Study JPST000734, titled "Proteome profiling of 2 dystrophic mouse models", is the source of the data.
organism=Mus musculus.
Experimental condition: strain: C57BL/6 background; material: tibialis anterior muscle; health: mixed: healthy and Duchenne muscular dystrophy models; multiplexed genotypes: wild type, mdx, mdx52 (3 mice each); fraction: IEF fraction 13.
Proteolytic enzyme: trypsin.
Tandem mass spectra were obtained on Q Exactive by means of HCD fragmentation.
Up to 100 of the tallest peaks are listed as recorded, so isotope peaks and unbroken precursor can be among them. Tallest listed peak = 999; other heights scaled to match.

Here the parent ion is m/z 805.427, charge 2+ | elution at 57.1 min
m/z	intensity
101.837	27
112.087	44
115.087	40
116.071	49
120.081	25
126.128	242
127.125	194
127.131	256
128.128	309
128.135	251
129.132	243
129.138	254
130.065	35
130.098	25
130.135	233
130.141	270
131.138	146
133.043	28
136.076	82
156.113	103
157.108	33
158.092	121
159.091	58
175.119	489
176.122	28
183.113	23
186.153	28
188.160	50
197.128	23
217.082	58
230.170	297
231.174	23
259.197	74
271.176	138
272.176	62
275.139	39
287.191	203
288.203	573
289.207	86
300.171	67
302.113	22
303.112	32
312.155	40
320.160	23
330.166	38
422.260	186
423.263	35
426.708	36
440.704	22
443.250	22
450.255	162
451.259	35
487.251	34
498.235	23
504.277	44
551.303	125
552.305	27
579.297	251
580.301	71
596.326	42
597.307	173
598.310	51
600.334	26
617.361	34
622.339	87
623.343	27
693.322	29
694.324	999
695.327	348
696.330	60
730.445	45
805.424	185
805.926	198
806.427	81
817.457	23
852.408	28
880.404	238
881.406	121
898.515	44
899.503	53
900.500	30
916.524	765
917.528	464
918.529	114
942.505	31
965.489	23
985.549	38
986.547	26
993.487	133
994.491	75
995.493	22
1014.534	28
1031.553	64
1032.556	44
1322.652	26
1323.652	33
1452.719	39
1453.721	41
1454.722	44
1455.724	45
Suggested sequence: [TMT6plex]-GYEDWLLSEIR
Certainty: 99%
PTMs: a TMT 6/10/11-plex tag on the N-terminus; Explained intensity: 88%; Bonds covered: 9 of 10; Protein match: Alpha-actinin-3 (Actn3, O88990); Residues: 390-400; Taxon: Mus musculus; Measured neutral mass: 1608.839 Da
Peak labels: 112.087 immonium R-NH3, 126.128 reporter ion, 127.125 reporter ion, 127.131 reporter ion, 128.128 reporter ion, 128.135 reporter ion, 129.132 reporter ion, 129.138 reporter ion, 130.135 reporter ion, 130.141 reporter ion, 131.138 reporter ion, 136.076 immonium Y, 157.108 y1-H2O, 158.092 y1-NH3, 159.091 immonium W, 175.119 y1, 176.122 y1 M+1, 217.082 int(SE), 230.170 intact tag, 231.174 intact tag M+1, 259.197 a1, 271.176 y2-NH3, 272.176 int(WL-CO), 287.191 b1, 288.203 y2, 289.207 y2 M+1, 300.171 int(WL), 302.113 int(DW), 312.155 int(LSE-H2O), 330.166 int(LSE), 422.260 a2, 423.263 a2 M+1, 443.250 int(LLSE), 450.255 b2, 451.259 b2 M+1, 487.251 y4-NH3, 504.277 y4, 551.303 a3, 552.305 a3 M+1, 579.297 b3, 580.301 b3 M+1, 600.334 y5-NH3, 617.361 y5, 694.324 b4, 695.327 b4 M+1, 696.330 b4 M+2, 730.445 y6, 805.424 precursor++, 805.926 precursor++ M+1, 806.427 precursor++ M+2, 852.408 a5, 880.404 b5, 881.406 b5 M+1, 898.515 y7-H2O, 899.503 y7-NH3, 900.500 y7-NH3 M+1, 916.524 y7, 917.528 y7 M+1, 918.529 y7 M+2, 965.489 a6, 993.487 b6, 994.491 b6 M+1, 995.493 b6 M+2, 1014.534 y8-NH3, 1031.553 y8, 1032.556 y8 M+1, 1322.652 b9, 1323.652 y10